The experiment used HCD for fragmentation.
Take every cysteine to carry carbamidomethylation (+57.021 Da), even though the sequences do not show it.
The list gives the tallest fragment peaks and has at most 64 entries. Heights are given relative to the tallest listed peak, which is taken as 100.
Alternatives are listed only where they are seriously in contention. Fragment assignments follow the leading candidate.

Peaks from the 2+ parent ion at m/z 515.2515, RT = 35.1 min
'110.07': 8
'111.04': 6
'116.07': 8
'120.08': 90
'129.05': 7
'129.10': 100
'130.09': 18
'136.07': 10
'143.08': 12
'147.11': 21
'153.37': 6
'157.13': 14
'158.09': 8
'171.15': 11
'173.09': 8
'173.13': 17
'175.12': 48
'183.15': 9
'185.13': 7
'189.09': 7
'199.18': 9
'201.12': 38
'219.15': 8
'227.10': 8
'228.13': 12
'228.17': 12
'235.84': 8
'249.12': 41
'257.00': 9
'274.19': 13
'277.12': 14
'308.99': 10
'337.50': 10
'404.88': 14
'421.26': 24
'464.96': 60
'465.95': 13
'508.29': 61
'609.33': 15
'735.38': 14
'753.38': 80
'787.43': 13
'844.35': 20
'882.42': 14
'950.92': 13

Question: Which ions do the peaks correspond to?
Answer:
ion	m/z
immonium F	120.08
y1-17	158.09
y1	175.12
int ST	189.09
a2	249.12
y2	274.19
b2	277.12
y3	421.26
y4	508.29
y5	609.33
y7-18	735.38
y7	753.38

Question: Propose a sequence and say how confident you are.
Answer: FEGSTSFVR - near certain, 99%